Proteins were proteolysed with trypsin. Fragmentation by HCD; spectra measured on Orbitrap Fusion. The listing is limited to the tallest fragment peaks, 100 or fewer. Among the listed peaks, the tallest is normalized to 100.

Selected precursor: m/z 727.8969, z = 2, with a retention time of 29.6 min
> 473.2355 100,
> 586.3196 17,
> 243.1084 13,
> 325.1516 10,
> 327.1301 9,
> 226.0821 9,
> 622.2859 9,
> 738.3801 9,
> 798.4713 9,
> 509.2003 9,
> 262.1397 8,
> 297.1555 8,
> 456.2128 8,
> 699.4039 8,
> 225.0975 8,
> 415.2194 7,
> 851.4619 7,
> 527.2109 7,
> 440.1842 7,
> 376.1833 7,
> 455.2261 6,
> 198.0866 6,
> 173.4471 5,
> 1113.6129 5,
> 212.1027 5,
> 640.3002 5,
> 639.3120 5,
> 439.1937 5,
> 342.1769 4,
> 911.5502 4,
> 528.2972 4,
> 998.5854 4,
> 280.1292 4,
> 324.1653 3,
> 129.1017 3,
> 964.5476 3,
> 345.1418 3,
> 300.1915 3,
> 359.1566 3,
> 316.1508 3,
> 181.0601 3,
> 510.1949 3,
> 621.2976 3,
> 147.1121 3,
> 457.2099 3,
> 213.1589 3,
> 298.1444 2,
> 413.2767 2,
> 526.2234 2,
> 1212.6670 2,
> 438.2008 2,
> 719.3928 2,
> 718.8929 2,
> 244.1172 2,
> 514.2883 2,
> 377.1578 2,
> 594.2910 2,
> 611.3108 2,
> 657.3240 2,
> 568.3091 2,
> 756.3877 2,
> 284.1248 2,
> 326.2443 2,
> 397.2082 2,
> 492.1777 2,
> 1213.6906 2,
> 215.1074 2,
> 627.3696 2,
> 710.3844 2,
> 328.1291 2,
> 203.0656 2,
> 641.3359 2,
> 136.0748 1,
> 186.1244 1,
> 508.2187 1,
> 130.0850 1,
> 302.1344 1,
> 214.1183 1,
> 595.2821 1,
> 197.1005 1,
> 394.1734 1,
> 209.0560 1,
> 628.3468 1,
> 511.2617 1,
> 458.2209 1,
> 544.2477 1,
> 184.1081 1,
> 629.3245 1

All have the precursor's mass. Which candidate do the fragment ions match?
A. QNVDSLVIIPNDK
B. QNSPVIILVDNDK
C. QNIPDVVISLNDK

(A)
Matched b and y ions by option: 14 for A, 5 for B and 5 for C.

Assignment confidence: 99%
What each peak is:
129.1017 y1-H2O
130.0850 y1-NH3
147.1121 y1
184.1081 int. PN-CO
186.1244 int. NV-CO
203.0656 int. DS
212.1027 int. PN
213.1589 int. LV
214.1183 int. NV
225.0975 b2-H2O
226.0821 b2-NH3
243.1084 b2
262.1397 y2
284.1248 int. VDS-H2O
300.1915 int. SLV
302.1344 int. VDS
316.1508 int. DSL
324.1653 b3-H2O
325.1516 b3-NH3
326.2443 int. LVI
327.1301 int. PND
342.1769 b3
359.1566 y3-NH3
376.1833 y3
413.2767 int. SLVI
415.2194 int. VDSL
439.1937 b4-H2O
455.2261 y4-H2O
456.2128 y4-NH3
473.2355 y4
526.2234 b5-H2O
527.2109 b5-NH3
568.3091 y5-H2O
586.3196 y5
629.3245 a6
639.3120 b6-H2O
657.3240 b6
699.4039 y6
718.8929 p-H2O 2+
719.3928 p-H2O 2+ isotope
738.3801 b7-H2O
756.3877 b7
798.4713 y7
851.4619 b8-H2O
911.5502 y8
964.5476 b9-H2O
998.5854 y9
1113.6129 y10